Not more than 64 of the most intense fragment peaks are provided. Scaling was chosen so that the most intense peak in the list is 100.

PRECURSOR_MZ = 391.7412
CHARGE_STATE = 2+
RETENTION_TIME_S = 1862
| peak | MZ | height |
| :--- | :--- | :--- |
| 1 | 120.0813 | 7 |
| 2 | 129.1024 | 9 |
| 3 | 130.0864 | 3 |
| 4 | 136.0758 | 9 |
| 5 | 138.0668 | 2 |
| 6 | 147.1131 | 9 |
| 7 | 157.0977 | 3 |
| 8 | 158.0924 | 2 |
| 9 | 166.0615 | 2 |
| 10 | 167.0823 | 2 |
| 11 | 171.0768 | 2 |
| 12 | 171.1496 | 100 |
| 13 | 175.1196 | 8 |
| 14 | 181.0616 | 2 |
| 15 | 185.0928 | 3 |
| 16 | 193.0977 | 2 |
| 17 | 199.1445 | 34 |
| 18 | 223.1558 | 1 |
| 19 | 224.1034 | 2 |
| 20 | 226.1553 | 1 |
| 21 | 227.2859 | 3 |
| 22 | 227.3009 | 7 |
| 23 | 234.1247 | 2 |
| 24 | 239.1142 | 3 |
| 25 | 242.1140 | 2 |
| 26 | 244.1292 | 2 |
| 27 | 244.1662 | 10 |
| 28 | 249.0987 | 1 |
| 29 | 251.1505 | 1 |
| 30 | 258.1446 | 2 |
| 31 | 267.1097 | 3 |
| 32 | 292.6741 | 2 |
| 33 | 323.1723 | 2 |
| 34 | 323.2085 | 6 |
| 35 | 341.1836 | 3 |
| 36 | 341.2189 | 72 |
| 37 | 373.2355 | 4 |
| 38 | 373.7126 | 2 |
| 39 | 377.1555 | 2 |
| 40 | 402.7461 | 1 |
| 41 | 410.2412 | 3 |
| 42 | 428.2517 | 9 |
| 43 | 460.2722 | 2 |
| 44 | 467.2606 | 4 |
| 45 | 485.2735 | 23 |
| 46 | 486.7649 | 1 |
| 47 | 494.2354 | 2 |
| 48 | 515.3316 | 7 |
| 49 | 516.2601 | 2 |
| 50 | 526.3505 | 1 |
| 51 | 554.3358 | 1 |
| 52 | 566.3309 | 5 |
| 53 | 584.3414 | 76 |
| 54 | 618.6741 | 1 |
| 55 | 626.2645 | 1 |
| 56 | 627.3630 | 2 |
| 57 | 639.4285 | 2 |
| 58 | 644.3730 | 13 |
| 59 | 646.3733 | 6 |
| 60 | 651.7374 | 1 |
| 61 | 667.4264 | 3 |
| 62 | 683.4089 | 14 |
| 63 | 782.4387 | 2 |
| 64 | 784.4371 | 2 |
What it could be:
* VVVGSPPK (99%)
Modified residues: none
Elemental formula: C36H63N9O10
Share of listed intensity explained: 77%
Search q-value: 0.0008
Source protein: At2g45180 (At2g45180, Q42044)
Position in protein: 71-78
Organism: Arabidopsis thaliana
Cleavage: one end was not made by the enzyme
Order taken from the database: none
Fragment assignments: y1-H2O+ 129.1024; y1-NH3+ 130.0864; y1+ 147.1131; int. VG 157.0977; int. SP-H2O 167.0823; a2+ 171.1496; int. SP 185.0928; b2+ 199.1445; int. GSP-H2O 224.1034; y2-H2O+ 226.1553; int. GSP 242.1140; int. VGS 244.1292; y2+ 244.1662; y6++ 292.6741; y3-H2O+ 323.2085; int. VGSP 341.1836; y3+ 341.2189; y4-H2O+ 410.2412; y4+ 428.2517; y5-H2O+ 467.2606; y5+ 485.2735; y6-H2O+ 566.3309; y6+ 584.3414; y7+ 683.4089

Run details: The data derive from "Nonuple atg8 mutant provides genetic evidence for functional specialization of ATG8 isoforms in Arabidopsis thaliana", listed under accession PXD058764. In terms of species, the sample is from Arabidopsis thaliana. The protease here was trypsin. These are HCD spectra acquired on Orbitrap Exploris 480.